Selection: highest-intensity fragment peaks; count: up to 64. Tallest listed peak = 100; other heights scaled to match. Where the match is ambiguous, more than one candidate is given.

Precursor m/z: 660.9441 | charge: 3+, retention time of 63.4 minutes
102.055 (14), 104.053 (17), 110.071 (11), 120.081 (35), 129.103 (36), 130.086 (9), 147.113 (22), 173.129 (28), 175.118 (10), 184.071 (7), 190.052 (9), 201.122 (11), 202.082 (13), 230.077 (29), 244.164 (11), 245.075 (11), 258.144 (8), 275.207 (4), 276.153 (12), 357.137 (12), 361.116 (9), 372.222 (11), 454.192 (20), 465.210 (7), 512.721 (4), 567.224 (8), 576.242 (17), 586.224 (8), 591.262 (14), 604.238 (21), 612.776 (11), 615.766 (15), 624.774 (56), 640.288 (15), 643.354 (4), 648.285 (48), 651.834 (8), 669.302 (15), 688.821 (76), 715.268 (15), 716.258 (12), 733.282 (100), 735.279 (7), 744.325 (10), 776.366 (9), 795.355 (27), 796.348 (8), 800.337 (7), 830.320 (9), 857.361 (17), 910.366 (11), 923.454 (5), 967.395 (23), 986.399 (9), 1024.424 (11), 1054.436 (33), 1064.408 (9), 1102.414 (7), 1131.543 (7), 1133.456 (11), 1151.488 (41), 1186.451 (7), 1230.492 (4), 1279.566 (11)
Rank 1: KNDMDEPPSGDFGGEEEK
Posterior probability: 99%
Modified residues: none
Calculated monoisotopic mass: 1979.8055 Da
Precursor mass error: +2.5 ppm
Share of listed intensity explained: 65%
Species: Gallus gallus
Peak identities:
733.282	b6
624.774	y12++
648.285	y6
1151.488	y11
129.103	y1-H2O
120.081	imm. F
1054.436	y10
230.077	int(ND)
795.355	y7
967.395	y9
147.113	y1
604.238	b5
454.192	int(PPSGD)
576.242	y11++
104.053	imm. M
615.766	y12-H2O++
715.268	b6-H2O
102.055	imm. E
591.262	y5
202.082	int(ND-CO)
716.258	b6-NH3
276.153	y2
245.075	int(DE)
910.366	y8
1133.456	y11-H2O
830.320	b7
130.086	y1-NH3
361.116	int(NDM)
586.224	b5-H2O
258.144	y2-H2O
1186.451	b11

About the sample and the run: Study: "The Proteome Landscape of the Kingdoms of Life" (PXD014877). Experimental condition: organism: Gallus gallus; fraction: high-pH fraction 7. Protease: trypsin. The fragmentation method was HCD, and the measurements were made on Q Exactive.